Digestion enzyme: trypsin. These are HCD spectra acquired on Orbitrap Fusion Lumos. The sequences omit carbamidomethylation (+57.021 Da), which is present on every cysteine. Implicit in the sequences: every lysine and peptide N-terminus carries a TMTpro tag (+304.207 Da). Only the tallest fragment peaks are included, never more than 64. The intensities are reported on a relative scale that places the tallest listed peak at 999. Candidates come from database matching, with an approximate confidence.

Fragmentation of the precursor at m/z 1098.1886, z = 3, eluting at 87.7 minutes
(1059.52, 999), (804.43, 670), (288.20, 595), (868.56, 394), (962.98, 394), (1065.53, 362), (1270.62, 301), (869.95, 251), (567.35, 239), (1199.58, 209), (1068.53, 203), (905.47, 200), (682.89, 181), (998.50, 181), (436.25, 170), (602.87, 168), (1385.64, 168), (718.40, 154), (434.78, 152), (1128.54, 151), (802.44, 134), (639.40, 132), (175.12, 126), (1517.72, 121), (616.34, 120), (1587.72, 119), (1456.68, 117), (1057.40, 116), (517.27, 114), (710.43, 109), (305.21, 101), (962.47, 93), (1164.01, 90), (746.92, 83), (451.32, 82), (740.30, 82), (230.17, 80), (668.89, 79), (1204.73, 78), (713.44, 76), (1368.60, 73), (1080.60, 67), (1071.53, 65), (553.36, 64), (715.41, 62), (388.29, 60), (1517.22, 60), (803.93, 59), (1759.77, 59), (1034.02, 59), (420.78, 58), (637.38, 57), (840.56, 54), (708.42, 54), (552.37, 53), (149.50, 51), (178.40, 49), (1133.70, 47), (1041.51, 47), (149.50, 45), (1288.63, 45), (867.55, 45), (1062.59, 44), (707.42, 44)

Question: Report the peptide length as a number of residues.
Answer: Length: 25 residues.

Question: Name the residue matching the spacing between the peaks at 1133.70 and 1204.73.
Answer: Difference 71.03, in line with alanine (A) (residue mass 71.04).

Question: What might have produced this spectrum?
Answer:
1. MKPPAACAGDMADAAS[+79.9663]PCSVVNDLR | 0.99

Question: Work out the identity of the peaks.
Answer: {"y9": 1059.52, "b10 2+": 804.43, "y2": 288.20, "b2": 868.56, "b13 2+": 962.98, "prec-H3PO4 3+": 1065.53, "y12-H3PO4": 1270.62, "b11 2+": 869.95, "b5 2+": 567.35, "y11-H3PO4": 1199.58, "b16-H3PO4 2+": 1068.53, "b12 2+": 905.47, "b7 2+": 682.89, "b14 2+": 998.50, "b1": 436.25, "b6 2+": 602.87, "y13-H3PO4": 1385.64, "b8 2+": 718.40, "b2 2+": 434.78, "y10-H3PO4": 1128.54, "y7": 802.44, "y1": 175.12, "y5": 616.34, "y15-H3PO4": 1587.72, "y14-H3PO4": 1456.68, "y4": 517.27, "whole tag": 305.21, "y8": 962.47, "y23-H3PO4 2+": 1164.01, "b9 2+": 746.92, "b6": 1204.73, "y12": 1368.60, "y6": 715.41, "y17-H3PO4": 1759.77, "b15 2+": 1034.02, "a2": 840.56, "b5": 1133.70, "y9-H2O": 1041.51}

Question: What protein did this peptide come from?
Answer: Thimet oligopeptidase (THOP1, P52888), residues 1 to 25.

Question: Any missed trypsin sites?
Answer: The peptide contains none.

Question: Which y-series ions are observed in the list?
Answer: y1, y2, y4, y5, y6, y7, y8, y9 and y12.